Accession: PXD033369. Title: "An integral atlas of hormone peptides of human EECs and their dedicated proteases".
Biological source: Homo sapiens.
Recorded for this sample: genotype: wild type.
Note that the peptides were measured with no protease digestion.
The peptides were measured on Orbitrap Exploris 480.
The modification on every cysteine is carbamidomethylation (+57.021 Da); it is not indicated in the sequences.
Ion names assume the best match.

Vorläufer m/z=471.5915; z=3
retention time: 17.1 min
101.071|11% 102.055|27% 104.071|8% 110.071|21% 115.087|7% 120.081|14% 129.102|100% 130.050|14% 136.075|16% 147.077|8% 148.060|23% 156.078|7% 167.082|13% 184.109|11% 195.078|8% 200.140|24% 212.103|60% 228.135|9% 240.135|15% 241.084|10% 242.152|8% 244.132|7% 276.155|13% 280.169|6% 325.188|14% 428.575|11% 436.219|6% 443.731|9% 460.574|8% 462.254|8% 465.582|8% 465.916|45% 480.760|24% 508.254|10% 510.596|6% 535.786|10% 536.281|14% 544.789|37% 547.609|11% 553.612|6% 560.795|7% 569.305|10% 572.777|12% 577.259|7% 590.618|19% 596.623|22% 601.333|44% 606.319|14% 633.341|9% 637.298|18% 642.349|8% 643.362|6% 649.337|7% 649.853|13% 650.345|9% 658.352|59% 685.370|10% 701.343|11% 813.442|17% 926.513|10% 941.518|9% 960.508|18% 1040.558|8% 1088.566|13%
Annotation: y1 148.060 | y2 276.155 | y8 960.508 | y8++ 480.760 | y9 1088.566 | y9++ 544.789 | y10++ 601.333 | y11++ 658.352 | b2 212.103 | b3 325.188 | b10++ 569.305 | y1-H2O 130.050 | y9-H2O++ 535.786 | y9-NH3++ 536.281 | b2-NH3 195.078 | b4-NH3 436.219 | b6-NH3 606.319 | b10-NH3++ 560.795 | a2 184.109 | precursor-H2O+++ 465.582 | precursor-NH3+++ 465.916 | internal-NI-CO 200.140 | internal-NI 228.135 | internal-IQ 242.152 | immonium Q 101.071 | immonium E 102.055
Interpretation: PNIQAVRTQEKE (confidence 99%)
Mods: none | Molecular formula: C59H101N19O21 | Mass error: +7.6 ppm | Matched intensity: 52% | Cleavages seen: 6 of 11 | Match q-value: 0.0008 | Protein: Keratin, type II cytoskeletal 8 (KRT8, P05787) | Position in protein: 82-93 | Organism: Homo sapiens | Order taken from the database: A5-E10